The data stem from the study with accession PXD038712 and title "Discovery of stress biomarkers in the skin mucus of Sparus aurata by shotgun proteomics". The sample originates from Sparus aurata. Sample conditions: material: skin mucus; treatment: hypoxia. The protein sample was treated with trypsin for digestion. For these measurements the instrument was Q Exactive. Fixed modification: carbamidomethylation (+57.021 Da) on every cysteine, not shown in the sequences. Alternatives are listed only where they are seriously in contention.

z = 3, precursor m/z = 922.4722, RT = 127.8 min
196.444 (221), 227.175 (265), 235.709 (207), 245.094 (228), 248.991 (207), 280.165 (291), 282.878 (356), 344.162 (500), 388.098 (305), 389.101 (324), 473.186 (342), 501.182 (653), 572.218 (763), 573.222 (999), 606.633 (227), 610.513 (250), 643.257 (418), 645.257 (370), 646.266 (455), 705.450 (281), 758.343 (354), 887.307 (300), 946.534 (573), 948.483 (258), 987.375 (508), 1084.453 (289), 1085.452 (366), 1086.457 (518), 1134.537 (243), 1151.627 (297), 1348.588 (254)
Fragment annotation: 245.094 = b2+ | 280.165 = b3-CH4SO+ | 344.162 = b3+ | 758.343 = b7+ | 946.534 = y8+
First choice: M[Oxidation]PVSAQQLFECGVLDKPTFNQLVK, 0.60